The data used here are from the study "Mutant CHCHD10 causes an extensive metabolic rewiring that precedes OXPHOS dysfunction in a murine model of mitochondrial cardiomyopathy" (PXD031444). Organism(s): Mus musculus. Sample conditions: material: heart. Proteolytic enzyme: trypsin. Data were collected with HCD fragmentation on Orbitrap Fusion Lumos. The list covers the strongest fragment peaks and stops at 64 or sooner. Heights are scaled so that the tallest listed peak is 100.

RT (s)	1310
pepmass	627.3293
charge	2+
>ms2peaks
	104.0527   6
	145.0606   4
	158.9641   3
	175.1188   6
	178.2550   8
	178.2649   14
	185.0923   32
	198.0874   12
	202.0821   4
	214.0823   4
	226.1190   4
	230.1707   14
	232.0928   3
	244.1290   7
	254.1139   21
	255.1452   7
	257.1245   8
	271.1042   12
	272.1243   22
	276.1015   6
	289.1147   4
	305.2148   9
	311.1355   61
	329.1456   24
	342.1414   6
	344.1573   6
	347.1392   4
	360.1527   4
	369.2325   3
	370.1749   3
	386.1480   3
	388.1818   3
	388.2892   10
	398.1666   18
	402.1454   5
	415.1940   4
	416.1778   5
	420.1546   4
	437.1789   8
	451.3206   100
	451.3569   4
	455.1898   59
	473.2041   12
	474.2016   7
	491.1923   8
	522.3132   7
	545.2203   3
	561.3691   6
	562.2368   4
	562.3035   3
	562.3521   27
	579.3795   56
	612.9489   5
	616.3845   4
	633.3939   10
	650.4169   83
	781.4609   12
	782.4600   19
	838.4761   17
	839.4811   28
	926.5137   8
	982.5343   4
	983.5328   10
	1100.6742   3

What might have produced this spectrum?
[+42.0106]-AASGSGMAQK[+304.2071] (confidence 99%)

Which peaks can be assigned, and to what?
{"y1": 451.3206, "y2": 579.3795, "y3": 650.4169, "y4": 781.4609, "y5": 838.4761, "y7": 982.5343, "b2": 185.0923, "b3": 272.1243, "b4": 329.1456, "b5": 416.1778, "b6": 473.2041, "y2-H2O": 561.3691, "y2-NH3": 562.3521, "y3-NH3": 633.3939, "b3-H2O": 254.1139, "b4-H2O": 311.1355, "b5-H2O": 398.1666, "b6-H2O": 455.1898, "a3": 244.1290, "a5": 388.1818, "int. SG": 145.0606, "int. GSG": 202.0821, "int. SGS-H2O": 214.0823, "int. SGS": 232.0928, "int. SGM": 276.1015, "int. SGSG": 289.1147, "int. SGMA": 347.1392, "imm M": 104.0527, "whole tag": 305.2148}

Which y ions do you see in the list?
y1, y2, y3, y4, y5 and y7.

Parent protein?
COP9 signalosome complex subunit 5 (Cops5, O35864), residues 2 to 11.